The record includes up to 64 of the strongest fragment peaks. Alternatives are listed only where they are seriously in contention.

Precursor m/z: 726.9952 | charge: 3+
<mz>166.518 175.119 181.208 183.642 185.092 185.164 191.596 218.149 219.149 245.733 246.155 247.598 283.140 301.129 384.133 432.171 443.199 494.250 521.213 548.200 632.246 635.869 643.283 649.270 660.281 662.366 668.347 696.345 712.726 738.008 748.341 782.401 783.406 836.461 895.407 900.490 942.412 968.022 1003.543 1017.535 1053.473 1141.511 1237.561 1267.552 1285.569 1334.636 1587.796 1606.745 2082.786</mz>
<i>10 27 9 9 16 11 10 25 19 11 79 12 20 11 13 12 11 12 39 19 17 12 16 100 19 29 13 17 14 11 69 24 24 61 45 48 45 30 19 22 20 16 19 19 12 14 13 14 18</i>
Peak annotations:
175.119 → y1+
246.155 → y2+
521.213 → y4+
649.270 → y5+
748.341 → y6+
895.407 → y7+
1053.473 → y9+
1237.561 → y11+
283.140 → b3+
696.345 → b6+
942.412 → b8+
632.246 → y5-NH3+
668.347 → a6+
185.092 → PS internal
301.129 → YH internal
384.133 → HMD internal
432.171 → YHM internal
What it could be:
* GPQLYHMDPSGTFVQC(+57.02)DAR (prob. 0.99)
PTMs: carbamidomethylation on C16; Chemical formula: C93H139N27O30S2; Calculated monoisotopic mass: 2177.9623 Da; Precursor error: +0.7 ppm; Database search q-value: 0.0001; Measured neutral mass: 2177.964 Da

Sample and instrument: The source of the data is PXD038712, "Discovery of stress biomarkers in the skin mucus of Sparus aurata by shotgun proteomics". The analysed material came from Sparus aurata. The sample: material: skin mucus; treatment: hypoxia. Digest: trypsin. Measured on Q Exactive.